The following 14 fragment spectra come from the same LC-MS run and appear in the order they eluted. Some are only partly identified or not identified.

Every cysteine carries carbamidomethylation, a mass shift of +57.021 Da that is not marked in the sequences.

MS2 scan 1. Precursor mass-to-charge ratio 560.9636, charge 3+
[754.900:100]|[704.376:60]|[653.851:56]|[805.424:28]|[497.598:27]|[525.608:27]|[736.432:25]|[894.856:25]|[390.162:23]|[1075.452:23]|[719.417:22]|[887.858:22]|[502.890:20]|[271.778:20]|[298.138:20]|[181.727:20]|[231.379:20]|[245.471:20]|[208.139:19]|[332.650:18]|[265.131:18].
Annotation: y_14++ = 754.900, y_13++ = 704.376, y_12++ = 653.851, y_15++ = 805.424
Rank 1: ATTTGAETTKSEVTKR (confidence 90%)
Modified residues: none; Error: -0.0 ppm; From protein: Calnexin-like protein (CTHT_0053590, G0SBH4)

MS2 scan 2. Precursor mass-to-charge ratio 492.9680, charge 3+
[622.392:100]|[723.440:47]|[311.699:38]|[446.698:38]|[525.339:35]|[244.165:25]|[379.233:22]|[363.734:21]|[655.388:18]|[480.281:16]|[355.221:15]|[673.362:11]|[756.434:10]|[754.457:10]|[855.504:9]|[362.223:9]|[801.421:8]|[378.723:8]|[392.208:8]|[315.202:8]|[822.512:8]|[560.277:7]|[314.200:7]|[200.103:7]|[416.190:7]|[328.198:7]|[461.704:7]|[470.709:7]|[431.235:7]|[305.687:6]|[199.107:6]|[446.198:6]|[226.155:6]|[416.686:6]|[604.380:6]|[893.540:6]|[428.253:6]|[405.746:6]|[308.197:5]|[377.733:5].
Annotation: y_6 = 622.392, y_7 = 723.440, y_6++ = 311.699, y_5 = 525.339, y_2 = 244.165, int. PPLA = 379.233, b_6 = 655.388, b_7 = 754.457, b_8 = 855.504, y_7++ = 362.223, y_3 = 315.202, y_8 = 822.512, int. QA = 200.103, b_6++ = 328.198, int. TP = 199.107, y_2-H2O = 226.155, y_9 = 893.540, b_8++ = 428.253, int. PPL = 308.197, b_7++ = 377.733
Rank 1: KKQAQAVTPPLAPK (confidence 99%)
Modified residues: none; Error: -0.2 ppm; From protein: Uncharacterized protein (CTHT_0070530, G0SHM2)

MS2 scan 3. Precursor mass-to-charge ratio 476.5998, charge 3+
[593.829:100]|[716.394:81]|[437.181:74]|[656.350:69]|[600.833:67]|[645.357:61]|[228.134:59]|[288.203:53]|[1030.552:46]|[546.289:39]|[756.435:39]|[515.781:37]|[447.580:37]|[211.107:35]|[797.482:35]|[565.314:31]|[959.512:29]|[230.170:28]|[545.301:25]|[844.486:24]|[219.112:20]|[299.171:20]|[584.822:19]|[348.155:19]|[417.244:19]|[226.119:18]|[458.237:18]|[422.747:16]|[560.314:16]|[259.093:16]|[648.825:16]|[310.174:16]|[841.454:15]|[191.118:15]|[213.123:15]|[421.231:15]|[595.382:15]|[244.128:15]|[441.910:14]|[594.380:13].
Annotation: y_6 = 716.394, y_12-NH3++ = 656.350, y_11++ = 600.833, y_5 = 645.357, b_2 = 228.134, y_2 = 288.203, y_9 = 1030.552, y_4 = 546.289, y_9++ = 515.781, b_2-NH3 = 211.107, y_10++ = 565.314, y_8 = 959.512, y_7 = 844.486, b_3 = 299.171, y_3 = 417.244, y_7++ = 422.747, int. EE = 259.093, int. DK = 244.128
Rank 1: VQAVADKAVEELR (confidence 99%)
Modified residues: none; Error: -0.3 ppm; From protein: LEM-like domain-containing protein (CTHT_0059670, G0SET8)

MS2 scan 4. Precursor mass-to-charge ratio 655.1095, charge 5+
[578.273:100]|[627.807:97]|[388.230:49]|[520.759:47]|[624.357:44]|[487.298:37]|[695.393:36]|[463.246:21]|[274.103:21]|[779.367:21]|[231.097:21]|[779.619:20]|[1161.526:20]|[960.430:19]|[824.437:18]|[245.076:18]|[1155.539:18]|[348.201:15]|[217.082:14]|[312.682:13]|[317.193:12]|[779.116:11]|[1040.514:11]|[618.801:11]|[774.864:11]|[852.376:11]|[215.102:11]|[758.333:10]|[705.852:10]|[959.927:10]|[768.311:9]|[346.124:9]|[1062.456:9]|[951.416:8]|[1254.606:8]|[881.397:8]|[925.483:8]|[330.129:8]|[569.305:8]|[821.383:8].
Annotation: y_11++ = 578.273, y_12++ = 627.807, y_4 = 388.230, y_10++ = 520.759, y_6 = 624.357, y_5 = 487.298, y_7 = 695.393, y_9++ = 463.246, b_3 = 274.103, int. ET = 231.097, b_11 = 1161.526, b_18++ M+1 = 960.430, y_8 = 824.437, int. DE = 245.076, y_11 = 1155.539, y_7++ = 348.201, int. DT = 217.082, y_6++ = 312.682, y_3 = 317.193, y_10 = 1040.514, y_12-H2O++ = 618.801, int. VD = 215.102, y_14++ = 705.852, b_18++ = 959.927, int. DET = 346.124, b_10 = 1062.456, b_18-NH3++ = 951.416, y_12 = 1254.606, y_9 = 925.483, int. VDD = 330.129
Rank 1: SADETAEKTEVKDLNDDGVVDDTEAHVAAAR (confidence 99%)
Modified residues: none; Error: -0.4 ppm; From protein: Putative phosphate metabolism protein (CTHT_0037950, G0S887)

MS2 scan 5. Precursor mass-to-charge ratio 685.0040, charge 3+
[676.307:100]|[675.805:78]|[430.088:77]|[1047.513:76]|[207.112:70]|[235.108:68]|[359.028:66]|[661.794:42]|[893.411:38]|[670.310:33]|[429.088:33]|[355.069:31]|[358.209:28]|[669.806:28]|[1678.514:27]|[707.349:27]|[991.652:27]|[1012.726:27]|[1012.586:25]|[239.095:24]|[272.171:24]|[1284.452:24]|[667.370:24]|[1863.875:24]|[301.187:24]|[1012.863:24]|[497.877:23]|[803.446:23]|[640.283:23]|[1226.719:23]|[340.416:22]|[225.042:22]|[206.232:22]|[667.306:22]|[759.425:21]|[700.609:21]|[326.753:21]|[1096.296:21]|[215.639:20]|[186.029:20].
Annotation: b_9 = 1047.513, y_4-NH3++ = 207.112, y_8 = 893.411, y_6 = 707.349, y_2 = 272.171, b_7 = 803.446
Rank 1: VAFRETVEDIDAYNASPR (confidence 90%)
Modified residues: none; Error: -0.5 ppm; From protein: Cyclin dependent-like protein (CTHT_0002560, G0RZD3)

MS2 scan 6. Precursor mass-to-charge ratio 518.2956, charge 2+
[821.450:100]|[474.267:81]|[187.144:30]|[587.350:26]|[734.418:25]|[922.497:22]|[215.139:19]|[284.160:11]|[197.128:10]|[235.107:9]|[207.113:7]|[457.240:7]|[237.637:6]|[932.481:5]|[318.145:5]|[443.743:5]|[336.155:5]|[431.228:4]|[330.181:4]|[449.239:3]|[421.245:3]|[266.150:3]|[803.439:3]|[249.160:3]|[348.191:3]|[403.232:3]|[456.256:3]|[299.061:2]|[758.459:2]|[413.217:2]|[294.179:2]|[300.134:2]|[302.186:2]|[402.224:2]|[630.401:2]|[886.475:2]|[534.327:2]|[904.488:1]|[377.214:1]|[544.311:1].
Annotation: y_7 = 821.450, y_4 = 474.267, a_2 = 187.144, y_5 = 587.350, y_6 = 734.418, y_8 = 922.497, b_2 = 215.139, b_3-H2O = 284.160, b_2-H2O = 197.128, int. SF = 235.107, int. SF-CO = 207.113, y_4-NH3 = 457.240, y_4++ = 237.637, int. TSF-H2O = 318.145, int. TSF = 336.155, b_4-H2O = 431.228, int. SFL-H2O = 330.181, b_4 = 449.239, a_4 = 421.245, y_7-H2O = 803.439, int. SFL = 348.191, y_4-H2O = 456.256, y_5++ = 294.179, y_7-H2O++ = 402.224, y_8-H2O = 904.488, y_3 = 377.214, b_5-H2O = 544.311
Rank 1: LTSFLPTTR (confidence 99%)
Modified residues: none; Error: +0.6 ppm; From protein: Acetyl-CoA hydrolase (CTHT_0015140, G0S1X1)

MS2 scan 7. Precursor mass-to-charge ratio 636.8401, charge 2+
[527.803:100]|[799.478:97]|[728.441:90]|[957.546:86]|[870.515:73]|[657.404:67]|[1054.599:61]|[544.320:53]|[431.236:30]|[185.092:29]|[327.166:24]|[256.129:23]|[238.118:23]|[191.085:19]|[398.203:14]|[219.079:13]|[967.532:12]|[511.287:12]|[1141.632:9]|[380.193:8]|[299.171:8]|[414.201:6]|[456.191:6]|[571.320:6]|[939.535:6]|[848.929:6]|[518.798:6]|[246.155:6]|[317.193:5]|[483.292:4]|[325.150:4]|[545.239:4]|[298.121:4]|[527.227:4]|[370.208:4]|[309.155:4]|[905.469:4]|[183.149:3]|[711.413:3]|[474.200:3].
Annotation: y_11++ = 527.803, y_8 = 799.478, y_7 = 728.441, y_10 = 957.546, y_9 = 870.515, y_6 = 657.404, y_11 = 1054.599, y_5 = 544.320, y_4 = 431.236, int. SP = 185.092, int. PSAA = 327.166, int. PSA = 256.129, int. PSA-H2O = 238.118, a_2 = 191.085, int. PSAAA = 398.203, b_2 = 219.079, int. PSAAAL = 511.287, y_12 = 1141.632, int. LNA = 299.171, b_5-H2O = 456.191, y_12++ = 571.320, y_10-H2O = 939.535, y_11-H2O++ = 518.798, y_2 = 246.155, y_3 = 317.193, b_6 = 545.239, b_3-H2O = 298.121, b_6-H2O = 527.227, int. LNAA = 370.208, y_7-NH3 = 711.413, b_5 = 474.200
Rank 1: MSPSAAALLNAAR (confidence 99%)
Modified residues: none; Error: +0.0 ppm; From protein: Uncharacterized protein (CTHT_0038100, G0S8A2)

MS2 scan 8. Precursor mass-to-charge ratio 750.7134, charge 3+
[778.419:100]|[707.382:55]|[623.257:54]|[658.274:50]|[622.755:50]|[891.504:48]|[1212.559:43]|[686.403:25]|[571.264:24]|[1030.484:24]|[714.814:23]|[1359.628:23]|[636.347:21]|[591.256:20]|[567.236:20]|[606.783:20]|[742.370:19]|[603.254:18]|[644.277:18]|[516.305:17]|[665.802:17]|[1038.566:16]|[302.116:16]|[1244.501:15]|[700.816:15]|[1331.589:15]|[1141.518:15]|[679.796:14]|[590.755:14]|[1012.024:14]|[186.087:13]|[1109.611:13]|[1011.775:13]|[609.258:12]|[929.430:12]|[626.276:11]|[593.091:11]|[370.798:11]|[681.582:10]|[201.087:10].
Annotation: y_7 = 778.419, y_6 = 707.382, y_8 = 891.504, b_11 = 1212.559, b_10++ = 571.264, b_12 = 1359.628, y_5 = 636.347, b_11++ = 606.783, y_9 = 1038.566, b_10 = 1141.518, int. AN = 186.087, y_10 = 1109.611, int. EA = 201.087
Rank 1: LENRNQEAGEAFIAAANIYR (confidence 90%)
Modified residues: none; Error: -0.2 ppm; From protein: Vesicular-fusion protein sec17-like protein (CTHT_0008760, G0S051)

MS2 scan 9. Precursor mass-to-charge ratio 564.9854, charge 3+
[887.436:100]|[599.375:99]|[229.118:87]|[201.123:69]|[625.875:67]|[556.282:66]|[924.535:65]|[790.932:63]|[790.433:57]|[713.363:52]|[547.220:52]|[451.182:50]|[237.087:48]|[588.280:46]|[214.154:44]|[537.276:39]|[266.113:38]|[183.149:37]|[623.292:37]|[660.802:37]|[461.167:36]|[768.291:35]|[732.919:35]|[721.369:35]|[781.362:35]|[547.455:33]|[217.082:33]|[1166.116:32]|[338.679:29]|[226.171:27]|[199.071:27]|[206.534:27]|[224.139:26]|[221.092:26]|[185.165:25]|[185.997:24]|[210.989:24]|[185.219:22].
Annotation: y_5 = 599.375, b_2 = 229.118, a_2 = 201.123, y_11++ = 625.875, y_8 = 924.535, y_14++ M+1 = 790.932, y_14++ = 790.433, y_13++ = 732.919
Rank 1: IDVDPTKPIDPEILK (confidence 90%)
Modified residues: none; Error: -0.1 ppm; From protein: Cation-transporting ATPase-like protein (CTHT_0032200, G0S4Z4)

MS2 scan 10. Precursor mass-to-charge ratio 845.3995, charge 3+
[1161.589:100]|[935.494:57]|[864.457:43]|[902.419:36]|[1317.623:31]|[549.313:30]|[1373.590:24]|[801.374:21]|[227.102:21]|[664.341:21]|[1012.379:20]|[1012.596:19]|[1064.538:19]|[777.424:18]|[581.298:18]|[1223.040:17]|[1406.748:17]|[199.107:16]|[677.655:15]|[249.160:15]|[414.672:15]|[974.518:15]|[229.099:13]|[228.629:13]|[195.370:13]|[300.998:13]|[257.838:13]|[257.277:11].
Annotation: y_10 = 1161.589, y_8 = 935.494, y_7 = 864.457, b_8 = 902.419, y_4 = 549.313, b_12 = 1373.590, b_7 = 801.374, int. PE = 227.102, y_5 = 664.341, y_9 = 1064.538, y_6 = 777.424, y_10++ = 581.298, int. TP = 199.107, a_2 = 249.160, int. PM = 229.099
Rank 1: IYQAGHMTPMDQPEASLDFLNR (confidence 90%)
Modified residues: none; Error: +1.5 ppm; From protein: Carboxypeptidase (CTHT_0026440, G0S6J5)

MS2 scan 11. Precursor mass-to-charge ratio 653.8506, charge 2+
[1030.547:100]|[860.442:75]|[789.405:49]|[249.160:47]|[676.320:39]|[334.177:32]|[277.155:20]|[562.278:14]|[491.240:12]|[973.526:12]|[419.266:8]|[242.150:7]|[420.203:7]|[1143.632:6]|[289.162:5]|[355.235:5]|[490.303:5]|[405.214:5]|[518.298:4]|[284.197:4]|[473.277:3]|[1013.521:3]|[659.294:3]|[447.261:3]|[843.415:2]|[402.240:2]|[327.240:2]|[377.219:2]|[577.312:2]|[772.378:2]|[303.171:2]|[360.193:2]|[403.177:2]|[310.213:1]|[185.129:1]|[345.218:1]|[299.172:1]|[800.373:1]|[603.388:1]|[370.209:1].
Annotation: y_11 = 1030.547, y_9 = 860.442, y_8 = 789.405, a_2 = 249.160, y_7 = 676.320, b_3 = 334.177, b_2 = 277.155, y_6 = 562.278, y_5 = 491.240, y_10 = 973.526, a_4 = 419.266, int. GLA = 242.150, y_4 = 420.203, y_12 = 1143.632, y_3 = 289.162, int. LGLA = 355.235, a_5 = 490.303, b_5 = 518.298, int. LGL = 284.197, y_11-NH3 = 1013.521, y_7-NH3 = 659.294, b_4 = 447.261, y_9-NH3 = 843.415, y_8-NH3 = 772.378, y_4-NH3 = 403.177, int. LA = 185.129, int. ALN = 299.172, int. ALNA = 370.209
Rank 1: YLGLALNAAMGGR (confidence 99%)
Modified residues: none; Error: +0.2 ppm; From protein: methylcrotonoyl-CoA carboxylase (CTHT_0013320, G0S1E6)

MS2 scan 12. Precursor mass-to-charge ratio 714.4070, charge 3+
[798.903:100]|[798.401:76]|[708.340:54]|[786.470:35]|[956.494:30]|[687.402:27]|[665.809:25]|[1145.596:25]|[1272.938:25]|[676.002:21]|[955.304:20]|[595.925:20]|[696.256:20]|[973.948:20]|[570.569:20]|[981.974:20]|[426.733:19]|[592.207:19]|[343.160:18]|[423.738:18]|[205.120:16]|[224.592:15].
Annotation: y_7 = 786.470, y_6 = 687.402, b_11 = 1145.596
Rank 1: IRYNTIGGVNGPLVVLDNVK (confidence 60%)

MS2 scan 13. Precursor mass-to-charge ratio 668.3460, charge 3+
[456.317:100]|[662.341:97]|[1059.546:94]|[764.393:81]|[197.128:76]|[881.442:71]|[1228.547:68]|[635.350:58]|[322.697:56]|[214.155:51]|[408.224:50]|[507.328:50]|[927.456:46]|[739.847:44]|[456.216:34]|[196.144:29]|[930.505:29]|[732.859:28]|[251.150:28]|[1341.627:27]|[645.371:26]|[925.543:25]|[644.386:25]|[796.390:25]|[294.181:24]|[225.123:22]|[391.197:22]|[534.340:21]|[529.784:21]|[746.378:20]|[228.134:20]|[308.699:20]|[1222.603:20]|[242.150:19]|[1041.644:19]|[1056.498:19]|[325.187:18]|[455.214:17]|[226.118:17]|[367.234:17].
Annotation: precursor-H2O+++ = 662.341, b_10-NH3 = 1059.546, y_6 = 764.393, y_15++ = 881.442, y_10 = 1228.547, y_5 = 635.350, b_6-H2O++ = 322.697, a_2 = 214.155, y_3 = 408.224, b_5-H2O = 507.328, y_7 = 927.456, y_12++ = 739.847, b_9-NH3 = 930.505, b_13-H2O++ = 732.859, int. LH = 251.150, y_11 = 1341.627, b_6-NH3 = 645.371, b_6-H2O = 644.386, y_13++ = 796.390, y_2 = 294.181, b_2-NH3 = 225.123, y_3-NH3 = 391.197, b_10-H2O++ = 529.784, y_6-H2O = 746.378, int. NL = 228.134, b_11-NH3 = 1222.603, b_2 = 242.150, y_8 = 1056.498
Rank 1: QLGLLHLGDEYENLNFK (confidence 99%)
Modified residues: none; Error: +0.1 ppm; From protein: Transmembrane GTPase-like protein (CTHT_0026580, G0S6K9)

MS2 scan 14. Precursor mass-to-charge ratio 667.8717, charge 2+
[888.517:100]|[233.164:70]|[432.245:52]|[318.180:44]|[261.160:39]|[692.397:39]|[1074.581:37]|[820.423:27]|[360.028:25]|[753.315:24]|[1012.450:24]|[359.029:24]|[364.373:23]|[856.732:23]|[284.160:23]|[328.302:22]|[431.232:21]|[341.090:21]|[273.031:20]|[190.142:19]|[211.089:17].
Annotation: y_8 = 888.517, a_2 = 233.164, y_4 = 432.245, b_3 = 318.180, b_2 = 261.160, y_6 = 692.397, y_10 = 1074.581
Rank 1: LFGEPVFLPTSK (confidence 90%)
Modified residues: none; Error: +0.5 ppm; From protein: Putative rho guanyl-nucleotide exchange factor (CTHT_0036870, G0S7M6)

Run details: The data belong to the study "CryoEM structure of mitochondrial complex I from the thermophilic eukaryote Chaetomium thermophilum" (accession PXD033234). The sample material stems from Thermochaetoides thermophila. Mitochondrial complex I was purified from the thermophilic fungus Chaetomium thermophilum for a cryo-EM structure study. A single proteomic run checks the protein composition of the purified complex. Peptides were produced with trypsin as the protease. Data were collected with HCD fragmentation on Orbitrap Fusion Lumos.